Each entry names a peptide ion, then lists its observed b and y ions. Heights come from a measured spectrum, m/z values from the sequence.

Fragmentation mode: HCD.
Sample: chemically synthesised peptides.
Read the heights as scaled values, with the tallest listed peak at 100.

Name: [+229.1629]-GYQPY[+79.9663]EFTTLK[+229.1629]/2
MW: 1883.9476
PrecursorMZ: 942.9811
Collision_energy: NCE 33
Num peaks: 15
287.192 13 b1
376.276 39 y1
450.255 38 b2
489.360 14 y2
578.314 100 b3
590.407 12 y3
654.328 4 y8^2+
691.455 10 y4
838.524 8 y5
918.396 2 b5
1047.439 5 b6
1194.507 3 b7
1295.555 1 b8
1307.649 26 y8
1509.686 1 b10

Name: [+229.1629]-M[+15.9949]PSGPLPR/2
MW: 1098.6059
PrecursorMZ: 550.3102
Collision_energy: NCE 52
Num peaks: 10
175.119 93 y1
272.172 100 y2
377.206 31 b1
385.256 7 y3
482.309 24 y4
539.330 59 y5
561.290 3 b3
618.312 24 b4
626.362 21 y6
723.415 83 y7

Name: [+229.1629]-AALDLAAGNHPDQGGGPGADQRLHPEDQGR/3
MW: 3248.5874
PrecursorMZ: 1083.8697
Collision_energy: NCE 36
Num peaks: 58
175.119 11 y1
232.140 4 y2
301.207 16 b1
360.199 100 y3
372.244 19 b2
475.226 12 y4
476.236 1 y8^2+
485.328 11 b3
554.286 2 y9^2+
582.322 6 b10^2+
600.355 55 b4
618.316 90 y10^2+
675.829 2 y11^2+
688.362 7 b12^2+
701.321 26 y6
711.348 1 y12^2+
713.440 18 b5
752.391 4 b13^2+
780.902 2 b14^2+
784.477 22 b6
788.385 5 y14^2+
809.413 2 b15^2+
816.896 4 y15^2+
837.924 3 b16^2+
838.380 12 y7
845.406 3 y16^2+
855.514 14 b7
873.917 5 y17^2+
912.535 8 b8
914.961 1 b18^2+
937.946 53 y18^2+
950.479 2 b19^2+
951.464 9 y8
995.460 2 y19^2+
1007.993 14 b20^2+
1026.578 22 b9
1043.986 21 y20^2+
1112.516 6 y21^2+
1150.073 4 b22^2+
1163.637 20 b10
1169.537 2 y22^2+
1198.048 9 y23^2+
1206.615 3 b23^2+
1233.566 10 y24^2+
1235.624 22 y10
1269.085 7 y25^2+
1275.144 7 b24^2+
1325.627 24 y26^2+
1375.717 21 b12
1383.140 5 y27^2+
1439.682 3 y28^2+
1445.705 22 b27^2+
1475.201 5 y29^2+
1503.775 1 b13
1538.245 5 b29^2+
1617.818 1 b15
1674.840 2 b16
1874.885 1 y18

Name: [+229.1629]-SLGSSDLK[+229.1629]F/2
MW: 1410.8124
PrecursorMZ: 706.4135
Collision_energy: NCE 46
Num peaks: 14
317.202 100 b1
430.286 28 b2
487.308 26 b3
523.344 25 y2
574.340 18 b4
636.428 23 y3
661.372 9 b5
751.455 3 y4
776.399 78 b6
838.487 3 y5
889.483 6 b7
925.519 1 y6
982.541 4 y7
1095.625 1 y8

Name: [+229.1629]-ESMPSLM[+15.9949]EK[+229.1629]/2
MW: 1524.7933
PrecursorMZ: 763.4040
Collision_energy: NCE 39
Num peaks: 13
359.213 63 b1
376.276 50 y1
446.245 100 b2
475.265 2 y6^2+
505.318 26 y2
577.285 78 b3
652.354 4 y3
674.338 6 b4
761.370 21 b5
765.438 1 y4
874.454 14 b6
949.523 7 y6
1167.595 1 y8

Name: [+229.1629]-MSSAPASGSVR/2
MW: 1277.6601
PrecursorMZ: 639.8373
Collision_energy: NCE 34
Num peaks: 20
175.119 100 y1
274.187 9 y2
337.185 1 y7^2+
361.211 79 b1
418.241 8 y4
448.243 29 b2
459.736 4 y10^2+
505.273 7 y5
535.275 37 b3
576.310 6 y6
606.312 100 b4
673.363 52 y7
703.365 3 b5
744.400 17 y8
774.402 24 b6
831.432 20 y9
861.434 11 b7
918.455 71 b8
1005.487 26 b9
1104.556 19 b10

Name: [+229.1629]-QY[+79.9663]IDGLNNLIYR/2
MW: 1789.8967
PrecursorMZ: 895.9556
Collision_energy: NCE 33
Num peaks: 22
175.119 49 y1
338.182 23 y2
358.229 42 b1
451.266 13 y3
564.350 9 y4
601.258 20 b2
678.393 7 y5
714.343 17 b3
792.436 8 y6
829.369 99 b4
886.391 13 b5
905.520 4 y7
962.542 100 y8
999.475 16 b6
1077.569 14 y9
1113.518 6 b7
1190.653 7 y10
1227.561 10 b8
1340.645 7 b9
1433.682 9 y11
1453.729 7 b10
1616.792 7 b11

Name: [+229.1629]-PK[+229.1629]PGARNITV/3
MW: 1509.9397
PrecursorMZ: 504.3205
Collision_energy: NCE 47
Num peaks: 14
118.086 20 y1
219.134 38 y2
327.223 4 b1
337.203 9 y6^2+
342.744 100 b2^2+
419.781 45 b4^2+
455.300 72 b5^2+
533.350 7 b6^2+
590.372 6 b7^2+
592.869 7 y9^2+
602.362 5 y5
684.481 12 b2
730.421 11 y7
827.473 73 y8

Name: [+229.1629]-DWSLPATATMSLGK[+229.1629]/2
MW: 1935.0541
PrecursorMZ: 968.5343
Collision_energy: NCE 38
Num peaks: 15
345.197 100 b1
376.276 37 y1
433.297 31 y2
531.276 31 b2
546.381 16 y3
618.308 72 b3
633.413 19 y4
703.400 20 y12^2+
731.393 31 b4
764.454 6 y5
828.445 3 b5
865.501 4 y6
899.482 4 b6
1000.530 4 b7
1205.676 12 y10

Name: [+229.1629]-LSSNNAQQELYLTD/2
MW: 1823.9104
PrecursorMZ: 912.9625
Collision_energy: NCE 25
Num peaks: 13
235.092 50 y2
343.254 11 b1
348.177 33 y3
511.240 22 y4
631.361 11 b4
745.404 17 b5
816.441 61 b6
944.500 100 b7
1072.558 28 b8
1201.601 72 b9
1314.685 89 b10
1477.748 44 b11
1590.833 6 b12

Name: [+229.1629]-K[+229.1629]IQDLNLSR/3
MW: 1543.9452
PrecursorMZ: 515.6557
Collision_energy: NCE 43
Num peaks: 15
175.119 91 y1
262.151 7 y2
294.218 15 b1^2+
350.760 10 b2^2+
375.235 5 y3
414.789 8 b3^2+
472.302 100 b4^2+
489.278 8 y4
528.845 21 b5^2+
585.866 34 b6^2+
587.428 3 b1
602.362 41 y5
717.389 7 y6
845.448 7 y7
958.532 7 y8

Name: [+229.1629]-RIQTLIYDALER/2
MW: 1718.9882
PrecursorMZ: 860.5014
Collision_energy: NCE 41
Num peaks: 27
175.119 74 y1
304.162 6 y2
386.271 19 b1
417.246 3 y3
477.819 13 b6^2+
488.283 100 y4
499.355 4 b2
559.350 7 b7^2+
603.310 8 y5
616.864 80 b8^2+
627.414 4 b3
652.382 17 b9^2+
708.924 3 b10^2+
728.462 5 b4
766.373 4 y6
773.446 4 b11^2+
841.546 8 b5
879.457 5 y7
954.630 10 b6
992.541 7 y8
1093.589 7 y9
1117.693 5 b7
1221.647 8 y10
1232.720 63 b8
1303.757 9 b9
1334.731 14 y11
1545.884 7 b11

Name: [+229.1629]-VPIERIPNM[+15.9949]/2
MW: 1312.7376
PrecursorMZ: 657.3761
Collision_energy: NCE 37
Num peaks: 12
166.053 3 y1
280.096 3 y2
329.239 100 b1
377.149 12 y3
412.763 28 b5^2+
426.291 2 b2
469.305 5 b6^2+
539.375 19 b3
574.853 10 b8^2+
646.334 3 y5
668.418 12 b4
985.514 41 y8

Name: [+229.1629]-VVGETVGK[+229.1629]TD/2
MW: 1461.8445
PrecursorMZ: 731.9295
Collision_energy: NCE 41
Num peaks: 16
329.239 100 b1
428.307 37 b2
485.328 19 b3
592.350 14 y3
614.371 42 b4
614.887 12 b8^2+
649.372 49 y4
665.411 3 b9^2+
715.419 36 b5
748.440 16 y5
814.487 16 b6
849.488 17 y6
871.509 9 b7
978.531 5 y7
1035.552 21 y8
1134.620 21 y9